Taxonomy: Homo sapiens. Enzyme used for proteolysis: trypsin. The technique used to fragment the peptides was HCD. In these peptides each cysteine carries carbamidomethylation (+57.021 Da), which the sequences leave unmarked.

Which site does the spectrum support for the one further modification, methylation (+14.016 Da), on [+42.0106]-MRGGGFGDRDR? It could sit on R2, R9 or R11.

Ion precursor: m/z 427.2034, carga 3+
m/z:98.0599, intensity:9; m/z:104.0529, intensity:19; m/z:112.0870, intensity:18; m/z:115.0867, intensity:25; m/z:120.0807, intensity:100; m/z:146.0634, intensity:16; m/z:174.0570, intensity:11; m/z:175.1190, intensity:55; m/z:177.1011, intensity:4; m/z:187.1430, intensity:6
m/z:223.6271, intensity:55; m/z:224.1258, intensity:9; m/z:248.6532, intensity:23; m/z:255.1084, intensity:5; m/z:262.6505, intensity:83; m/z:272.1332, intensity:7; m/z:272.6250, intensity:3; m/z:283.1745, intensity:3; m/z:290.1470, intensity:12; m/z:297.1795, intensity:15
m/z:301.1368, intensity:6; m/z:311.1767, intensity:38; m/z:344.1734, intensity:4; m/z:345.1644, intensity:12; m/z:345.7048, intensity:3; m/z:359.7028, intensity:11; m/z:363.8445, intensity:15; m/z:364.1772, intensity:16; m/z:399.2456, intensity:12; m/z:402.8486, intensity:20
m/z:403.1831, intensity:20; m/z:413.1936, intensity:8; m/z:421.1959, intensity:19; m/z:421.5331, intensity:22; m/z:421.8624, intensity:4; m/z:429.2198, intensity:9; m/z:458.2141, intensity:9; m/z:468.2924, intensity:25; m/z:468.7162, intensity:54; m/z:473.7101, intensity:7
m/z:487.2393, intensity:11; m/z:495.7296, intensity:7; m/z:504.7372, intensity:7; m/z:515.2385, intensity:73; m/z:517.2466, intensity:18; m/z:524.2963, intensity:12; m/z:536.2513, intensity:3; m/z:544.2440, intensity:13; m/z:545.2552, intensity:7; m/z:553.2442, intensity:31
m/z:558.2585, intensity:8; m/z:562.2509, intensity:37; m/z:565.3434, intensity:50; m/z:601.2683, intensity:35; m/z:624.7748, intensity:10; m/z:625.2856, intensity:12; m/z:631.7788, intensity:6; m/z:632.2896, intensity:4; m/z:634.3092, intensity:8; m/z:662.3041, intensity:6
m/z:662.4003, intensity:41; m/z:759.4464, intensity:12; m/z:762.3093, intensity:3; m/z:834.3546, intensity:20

Placement on R2 fits y3^2 at 223.6271, y9^2 at 468.7162 and b5 at 515.2385; placement on R9 does not. Looking at y1 at 175.1190, y3^2 at 223.6271 and b5 at 515.2385, the match is with R2, not with R11. The residue carrying it is R2: [+42.0106]-MR[+14.0157]GGGFGDRDR.

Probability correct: 0.99
Identified fragments: 104.0529 [immonium M], 112.0870 [immonium R-NH3], 120.0807 [immonium F], 146.0634 [a1], 174.0570 [b1], 175.1190 [y1], 223.6271 [y3^2], 272.1332 [y2-H2O], 272.6250 [y4-NH3^2], 290.1470 [y2], 301.1368 [y5-NH3^2], 344.1734 [b2], 403.1831 [y7-NH3^2], 421.1959 [p-H2O^3], 421.5331 [p-NH3^3], 429.2198 [y3-NH3], 458.2141 [b4], 468.7162 [y9^2], 487.2393 [a5], 495.7296 [b9^2], 515.2385 [b5], 544.2440 [y4-NH3], 545.2552 [y10-NH3^2], 553.2442 [b10^2], 601.2683 [y5-NH3], 634.3092 [a6], 662.3041 [b6], 834.3546 [b8]